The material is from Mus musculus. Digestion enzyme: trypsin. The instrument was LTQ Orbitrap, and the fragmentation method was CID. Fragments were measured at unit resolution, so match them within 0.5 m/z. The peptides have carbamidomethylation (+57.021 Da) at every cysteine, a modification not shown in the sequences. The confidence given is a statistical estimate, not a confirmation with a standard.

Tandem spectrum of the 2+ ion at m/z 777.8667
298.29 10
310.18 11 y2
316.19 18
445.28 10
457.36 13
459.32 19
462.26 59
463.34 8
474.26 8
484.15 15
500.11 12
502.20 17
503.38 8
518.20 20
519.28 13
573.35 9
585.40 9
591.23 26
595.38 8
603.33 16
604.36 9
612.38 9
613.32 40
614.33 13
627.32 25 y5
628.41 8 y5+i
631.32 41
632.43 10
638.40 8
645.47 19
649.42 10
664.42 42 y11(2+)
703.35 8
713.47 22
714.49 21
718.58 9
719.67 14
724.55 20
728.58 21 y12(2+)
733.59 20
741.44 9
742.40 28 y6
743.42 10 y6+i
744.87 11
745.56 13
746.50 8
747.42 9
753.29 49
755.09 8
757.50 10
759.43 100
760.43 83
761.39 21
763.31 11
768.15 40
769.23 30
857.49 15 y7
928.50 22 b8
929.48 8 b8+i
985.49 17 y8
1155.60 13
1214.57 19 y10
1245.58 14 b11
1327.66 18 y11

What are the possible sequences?
#1 VQINDKDDTSEYK [confident]

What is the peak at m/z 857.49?
Peak m/z 857.49 -> y7: the last 7 residues (DDTSEYK), charge 1+.

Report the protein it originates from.
Son of sevenless homolog 1 (Sos1, Q62245), residues 499 to 511.

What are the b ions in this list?
b8 and b11.